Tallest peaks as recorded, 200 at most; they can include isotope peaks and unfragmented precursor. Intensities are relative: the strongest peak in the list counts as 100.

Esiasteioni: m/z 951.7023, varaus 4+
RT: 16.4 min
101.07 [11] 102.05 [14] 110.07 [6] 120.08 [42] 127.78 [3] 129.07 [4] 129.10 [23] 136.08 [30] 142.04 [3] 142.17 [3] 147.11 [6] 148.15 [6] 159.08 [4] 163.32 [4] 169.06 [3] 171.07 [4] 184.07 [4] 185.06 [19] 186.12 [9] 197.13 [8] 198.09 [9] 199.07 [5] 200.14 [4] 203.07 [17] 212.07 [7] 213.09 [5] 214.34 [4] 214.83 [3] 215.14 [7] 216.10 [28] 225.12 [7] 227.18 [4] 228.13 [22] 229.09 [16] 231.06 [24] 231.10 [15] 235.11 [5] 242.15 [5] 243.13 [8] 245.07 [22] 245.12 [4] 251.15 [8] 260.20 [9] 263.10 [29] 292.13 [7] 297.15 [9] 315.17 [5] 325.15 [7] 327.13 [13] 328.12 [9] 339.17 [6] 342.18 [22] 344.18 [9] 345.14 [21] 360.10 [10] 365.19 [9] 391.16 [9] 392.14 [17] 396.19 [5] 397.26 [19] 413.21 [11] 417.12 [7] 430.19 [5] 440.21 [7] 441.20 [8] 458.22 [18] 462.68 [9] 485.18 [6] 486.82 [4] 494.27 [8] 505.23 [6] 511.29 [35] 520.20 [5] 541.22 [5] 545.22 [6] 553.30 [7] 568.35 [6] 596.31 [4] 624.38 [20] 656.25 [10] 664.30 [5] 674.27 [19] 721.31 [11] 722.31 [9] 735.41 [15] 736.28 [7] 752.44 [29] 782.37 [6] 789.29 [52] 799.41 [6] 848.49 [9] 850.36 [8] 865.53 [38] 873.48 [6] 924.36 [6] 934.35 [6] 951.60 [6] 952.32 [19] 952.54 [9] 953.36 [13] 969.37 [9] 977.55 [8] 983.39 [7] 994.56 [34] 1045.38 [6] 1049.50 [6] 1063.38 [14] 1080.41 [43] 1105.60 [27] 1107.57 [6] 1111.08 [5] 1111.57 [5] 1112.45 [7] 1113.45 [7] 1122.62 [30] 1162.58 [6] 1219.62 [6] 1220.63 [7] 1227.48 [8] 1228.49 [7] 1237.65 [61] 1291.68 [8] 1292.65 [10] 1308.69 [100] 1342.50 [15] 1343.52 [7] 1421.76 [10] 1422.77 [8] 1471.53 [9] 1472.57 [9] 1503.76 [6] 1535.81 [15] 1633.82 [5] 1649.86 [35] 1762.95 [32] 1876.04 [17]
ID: DDEGKEDYQFDELNTEILNNLADQELQLNHLK (almost certain, 99%)
Modified residues: none
Chemical formula: C163H251N43O62
Precursor error: -0.2 ppm
Marked peaks: {"101.07": "immonium Q", "102.05": "immonium E", "110.07": "immonium H", "120.08": "immonium F", "129.10": "y1-H2O", "136.08": "immonium Y", "147.11": "y1", "186.12": "internal GK", "198.09": "internal NT-H2O", "200.14": "internal LN-CO", "203.07": "a2", "213.09": "internal TE-H2O", "215.14": "internal EL-CO", "216.10": "internal NT", "225.12": "internal EL-H2O", "227.18": "internal IL", "228.13": "internal LN", "229.09": "internal NN", "231.06": "b2", "231.10": "internal TE", "235.11": "internal FD-CO", "242.15": "internal LQ", "243.13": "internal EL", "245.07": "internal DE", "251.15": "internal HL", "260.20": "y2", "263.10": "internal FD", "292.13": "internal YQ", "297.15": "internal EGK-H2O", "315.17": "internal EGK", "327.13": "internal NTE-H2O", "342.18": "internal LNN", "344.18": "internal TEI", "345.14": "internal NTE", "360.10": "b3", "365.19": "internal LNH", "392.14": "internal FDE", "397.26": "y3", "413.21": "y10^3", "417.12": "b4", "430.19": "internal DEGK", "458.22": "internal ELNT", "494.27": "y4-NH3", "505.23": "internal FDEL", "511.29": "y4", "545.22": "b5", "553.30": "y9-NH3^2", "624.38": "y5", "656.25": "b6-H2O", "674.27": "b6", "735.41": "y6-NH3", "736.28": "b12^2", "752.44": "y6", "789.29": "b7", "848.49": "y7-NH3", "865.53": "y7", "873.48": "y15-NH3^2", "934.35": "b8-H2O", "977.55": "y8-NH3", "994.56": "y8", "1063.38": "b9-NH3", "1080.41": "b9", "1105.60": "y9-NH3", "1122.62": "y9", "1220.63": "y10-NH3", "1227.48": "b10", "1237.65": "y10", "1291.68": "y11-NH3", "1308.69": "y11", "1342.50": "b11", "1421.76": "y12", "1422.77": "y12 13C", "1471.53": "b12", "1535.81": "y13", "1649.86": "y14", "1762.95": "y15", "1876.04": "y16"}

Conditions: Digestion was done with trypsin. Acquisition instrument: Orbitrap Fusion Lumos.